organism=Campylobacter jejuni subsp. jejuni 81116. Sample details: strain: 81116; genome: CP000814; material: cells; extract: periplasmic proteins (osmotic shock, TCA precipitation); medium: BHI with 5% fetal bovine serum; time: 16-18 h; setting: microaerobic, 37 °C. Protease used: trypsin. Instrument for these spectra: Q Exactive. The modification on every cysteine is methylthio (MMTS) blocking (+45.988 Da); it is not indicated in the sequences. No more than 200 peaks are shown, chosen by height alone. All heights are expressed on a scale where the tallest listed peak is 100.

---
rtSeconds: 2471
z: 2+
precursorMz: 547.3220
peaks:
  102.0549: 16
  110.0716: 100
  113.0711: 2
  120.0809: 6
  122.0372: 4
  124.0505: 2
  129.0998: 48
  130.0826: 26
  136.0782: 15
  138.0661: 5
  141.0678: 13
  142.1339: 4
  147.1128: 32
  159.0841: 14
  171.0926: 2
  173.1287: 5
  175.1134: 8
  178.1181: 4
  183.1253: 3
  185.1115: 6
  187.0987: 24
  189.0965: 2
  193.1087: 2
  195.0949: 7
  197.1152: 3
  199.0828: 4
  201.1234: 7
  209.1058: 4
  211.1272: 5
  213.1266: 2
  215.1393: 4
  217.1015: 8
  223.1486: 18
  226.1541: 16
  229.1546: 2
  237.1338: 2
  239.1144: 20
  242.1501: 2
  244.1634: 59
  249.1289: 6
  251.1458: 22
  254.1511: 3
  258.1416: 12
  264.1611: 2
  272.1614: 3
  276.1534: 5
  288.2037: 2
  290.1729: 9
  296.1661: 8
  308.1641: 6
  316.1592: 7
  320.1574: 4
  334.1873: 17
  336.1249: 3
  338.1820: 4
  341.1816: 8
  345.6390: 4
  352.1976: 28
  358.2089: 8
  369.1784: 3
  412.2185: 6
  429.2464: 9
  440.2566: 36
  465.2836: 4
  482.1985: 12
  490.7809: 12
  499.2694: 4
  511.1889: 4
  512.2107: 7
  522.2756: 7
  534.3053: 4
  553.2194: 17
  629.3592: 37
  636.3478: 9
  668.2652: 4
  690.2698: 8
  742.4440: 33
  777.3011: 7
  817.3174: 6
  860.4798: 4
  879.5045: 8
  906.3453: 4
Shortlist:
  ITHLSIANPK: 0.99
Mods: none
Monoisotopic mass: 1092.6291 Da
Error: +0.3 ppm
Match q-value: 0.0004
Order not fixed by the main ion series: S5-I6
Marked peaks:
m/z 110.0716: immonium H
m/z 147.1128: y(1)
m/z 173.1287: int(LS-CO)
m/z 201.1234: int(LS)
m/z 215.1393: b(2)
m/z 226.1541: y(2)-H2O
m/z 239.1144: int(TH)
m/z 244.1634: y(2)
m/z 254.1511: int(SIA-H2O)
m/z 272.1614: int(SIA)
m/z 334.1873: b(3)-H2O
m/z 338.1820: int(HLS)
m/z 341.1816: y(3)-NH3
m/z 352.1976: b(3)
m/z 358.2089: y(3)
m/z 412.2185: y(4)-NH3
m/z 429.2464: y(4)
m/z 440.2566: y(8) 2+
m/z 465.2836: b(4)
m/z 490.7809: y(9) 2+
m/z 534.3053: b(5)-H2O
m/z 629.3592: y(6)
m/z 742.4440: y(7)
m/z 879.5045: y(8)